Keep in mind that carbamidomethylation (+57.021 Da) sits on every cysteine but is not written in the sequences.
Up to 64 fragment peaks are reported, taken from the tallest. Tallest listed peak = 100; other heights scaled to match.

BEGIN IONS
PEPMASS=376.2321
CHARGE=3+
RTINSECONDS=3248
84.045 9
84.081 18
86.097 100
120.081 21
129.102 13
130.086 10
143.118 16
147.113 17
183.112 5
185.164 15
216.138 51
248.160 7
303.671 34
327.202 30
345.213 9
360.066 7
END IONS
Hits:
- VINLLQTPTK | probable, 90%
Elemental formula: C51H91N13O15; Theoretical neutral mass: 1125.6758 Da; Explained intensity: 63%; Bond coverage: 4 of 9; Organism: Streptococcus mutans; Stretches of unproven order: V1-N3, L4-T7
Fragment assignments: Imm-Q-NH3 = 84.045; Imm-K-NH3 = 84.081; Imm-L/I = 86.097; y1-H2O = 129.102; y1-NH3 = 130.086; y1 = 147.113; a2 = 185.164; y2 = 248.160; b3 = 327.202; y3 = 345.213

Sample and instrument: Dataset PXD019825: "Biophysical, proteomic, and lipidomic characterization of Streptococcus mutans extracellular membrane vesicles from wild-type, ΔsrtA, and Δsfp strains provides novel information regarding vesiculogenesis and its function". In terms of species, the sample is from Streptococcus mutans serotype C. Sample conditions: material: cytoplasmic membrane; medium: Terleckyj defined medium; genotype: wild type. The peptides result from digestion with trypsin. Acquired on Q Exactive HF.